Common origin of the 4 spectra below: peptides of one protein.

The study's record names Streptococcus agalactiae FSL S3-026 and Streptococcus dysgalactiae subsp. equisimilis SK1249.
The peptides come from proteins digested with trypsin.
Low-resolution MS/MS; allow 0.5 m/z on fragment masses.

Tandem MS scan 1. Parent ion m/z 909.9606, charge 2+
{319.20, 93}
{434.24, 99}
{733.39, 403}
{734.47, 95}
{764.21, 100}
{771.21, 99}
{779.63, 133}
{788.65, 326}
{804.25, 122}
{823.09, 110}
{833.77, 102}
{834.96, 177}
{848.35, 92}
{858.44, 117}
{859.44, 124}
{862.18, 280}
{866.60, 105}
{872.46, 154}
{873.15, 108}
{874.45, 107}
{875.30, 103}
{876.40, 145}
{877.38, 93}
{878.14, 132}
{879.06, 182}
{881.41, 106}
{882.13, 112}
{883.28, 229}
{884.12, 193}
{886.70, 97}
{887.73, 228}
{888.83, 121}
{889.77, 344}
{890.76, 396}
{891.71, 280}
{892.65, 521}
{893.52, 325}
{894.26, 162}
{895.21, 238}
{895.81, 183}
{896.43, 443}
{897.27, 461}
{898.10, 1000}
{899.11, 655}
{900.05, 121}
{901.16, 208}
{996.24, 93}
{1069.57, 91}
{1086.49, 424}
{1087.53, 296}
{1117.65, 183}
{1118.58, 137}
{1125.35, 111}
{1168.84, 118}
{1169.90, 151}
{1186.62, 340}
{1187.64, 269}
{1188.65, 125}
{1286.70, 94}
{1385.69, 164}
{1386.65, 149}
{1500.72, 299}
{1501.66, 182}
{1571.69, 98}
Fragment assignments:
319.20  y3
434.24  y4
733.39  y7
848.35  y8
1117.65  y10
788.65  y14++
858.44  b7
1086.49  b9
1286.70  b11
1385.69  b12
1500.72  b13
1571.69  b14
1069.57  b9-NH3
901.16  parent-H2O++
734.47  y7 M+1
1087.53  b9 M+1
1118.58  y10 M+1
1386.65  b12 M+1
1501.66  b13 M+1
Top hit: NELTEDRIDSLVDATK (confidence 0.99)

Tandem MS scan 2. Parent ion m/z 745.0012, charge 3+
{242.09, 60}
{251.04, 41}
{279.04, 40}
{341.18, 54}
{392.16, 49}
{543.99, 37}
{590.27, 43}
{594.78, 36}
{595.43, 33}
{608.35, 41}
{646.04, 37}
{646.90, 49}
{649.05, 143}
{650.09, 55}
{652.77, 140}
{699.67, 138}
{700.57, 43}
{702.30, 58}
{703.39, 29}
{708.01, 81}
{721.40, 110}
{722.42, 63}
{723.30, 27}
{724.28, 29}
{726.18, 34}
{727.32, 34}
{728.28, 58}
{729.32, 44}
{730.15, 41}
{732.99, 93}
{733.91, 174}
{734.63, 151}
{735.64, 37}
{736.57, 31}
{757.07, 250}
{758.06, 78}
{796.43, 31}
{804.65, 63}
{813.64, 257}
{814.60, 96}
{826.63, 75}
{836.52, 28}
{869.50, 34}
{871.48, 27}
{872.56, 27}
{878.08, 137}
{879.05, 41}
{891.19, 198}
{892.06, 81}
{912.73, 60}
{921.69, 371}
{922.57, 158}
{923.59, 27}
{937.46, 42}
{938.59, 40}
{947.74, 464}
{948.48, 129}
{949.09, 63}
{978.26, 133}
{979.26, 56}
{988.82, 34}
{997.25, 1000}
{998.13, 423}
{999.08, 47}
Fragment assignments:
649.05  y13++
699.67  y14++
757.07  y15++
813.64  y16++
878.08  y17++
921.69  y18++
978.26  y19++
279.04  b2
392.16  b3
608.35  b5
721.40  b6
836.52  b7
937.46  b8
590.27  b5-H2O
251.04  a2
722.42  b6 M+1
Top hit: DYLSELDTPIGDGDHGGNMAR (confidence 0.99)

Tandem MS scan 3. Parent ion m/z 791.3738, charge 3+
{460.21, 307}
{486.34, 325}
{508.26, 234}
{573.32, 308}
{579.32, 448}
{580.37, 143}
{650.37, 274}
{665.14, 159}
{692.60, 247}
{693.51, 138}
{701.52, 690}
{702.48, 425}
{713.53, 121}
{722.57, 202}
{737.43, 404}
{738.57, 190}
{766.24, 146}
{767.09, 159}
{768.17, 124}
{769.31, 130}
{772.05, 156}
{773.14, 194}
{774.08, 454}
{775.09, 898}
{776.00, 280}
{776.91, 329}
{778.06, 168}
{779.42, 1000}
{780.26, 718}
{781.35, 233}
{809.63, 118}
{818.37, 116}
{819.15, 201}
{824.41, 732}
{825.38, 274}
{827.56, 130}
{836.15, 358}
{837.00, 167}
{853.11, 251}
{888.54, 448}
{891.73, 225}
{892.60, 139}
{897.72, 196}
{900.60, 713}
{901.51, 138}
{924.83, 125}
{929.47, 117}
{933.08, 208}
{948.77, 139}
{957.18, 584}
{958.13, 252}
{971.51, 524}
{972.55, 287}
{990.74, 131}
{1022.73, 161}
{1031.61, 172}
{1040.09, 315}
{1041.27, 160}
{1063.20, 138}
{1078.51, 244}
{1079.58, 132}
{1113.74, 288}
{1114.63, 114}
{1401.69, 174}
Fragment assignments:
508.26  y4
579.32  y5
650.37  y6
737.43  y7
824.41  y8
971.51  y9
486.34  y9++
665.14  y12++
722.57  y13++
836.15  y15++
900.60  y16++
957.18  y17++
460.21  b5
573.32  b6
929.47  b9
1401.69  b13
701.52  b13++
775.09  b14++
818.37  b15++
897.72  b17++
933.08  b18++
990.74  b19++
1040.09  b20++
1113.74  b21++
713.53  y13-H2O++
853.11  b16-H2O++
888.54  b17-H2O++
580.37  y5 M+1
738.57  y7 M+1
825.38  y8 M+1
972.55  y9 M+1
Top hit: GMTAVIENLDNNEFSSAADVFK (confidence 0.99)

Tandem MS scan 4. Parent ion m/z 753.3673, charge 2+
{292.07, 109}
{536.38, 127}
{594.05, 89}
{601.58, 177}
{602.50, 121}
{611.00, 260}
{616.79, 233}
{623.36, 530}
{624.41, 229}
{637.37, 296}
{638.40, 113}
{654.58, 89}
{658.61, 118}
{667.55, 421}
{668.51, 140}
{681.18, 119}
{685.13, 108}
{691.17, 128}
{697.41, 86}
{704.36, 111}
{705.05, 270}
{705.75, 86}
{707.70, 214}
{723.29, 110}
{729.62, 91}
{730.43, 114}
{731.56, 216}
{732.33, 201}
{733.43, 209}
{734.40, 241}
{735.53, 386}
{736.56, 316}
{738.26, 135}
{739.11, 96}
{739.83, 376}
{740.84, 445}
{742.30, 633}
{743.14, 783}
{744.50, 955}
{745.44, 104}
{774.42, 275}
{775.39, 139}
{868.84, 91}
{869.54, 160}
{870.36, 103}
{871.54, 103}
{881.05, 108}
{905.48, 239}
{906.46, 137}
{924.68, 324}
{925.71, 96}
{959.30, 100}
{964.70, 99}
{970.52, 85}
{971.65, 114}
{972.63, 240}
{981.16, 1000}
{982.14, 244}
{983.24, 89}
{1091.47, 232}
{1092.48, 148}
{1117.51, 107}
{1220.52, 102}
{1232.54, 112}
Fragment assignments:
536.38  y4
637.37  y5
774.42  y6
905.48  y7
1091.47  y8
1220.52  y9
611.00  y9++
667.55  y10++
869.54  b7
970.52  b8
1117.51  b9
744.50  parent-H2O++
638.40  y5 M+1
775.39  y6 M+1
870.36  b7 M+1
906.46  y7 M+1
1092.48  y8 M+1
Top hit: TAIEWMHTFNQK (confidence 0.99)

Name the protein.
phosphoenolpyruvate--glycerone phosphotransferase (dhaL, A0AAW6XVB5, Streptococcus agalactiae).

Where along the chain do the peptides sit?
TAIEWMHTFNQK (5-16), DYLSELDTPIGDGDHGGNMAR (22-42), GMTAVIENLDNNEFSSAADVFK (43-64), NELTEDRIDSLVDATK (137-152).

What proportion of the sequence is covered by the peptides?
A total of 71 of 192 residues (37%).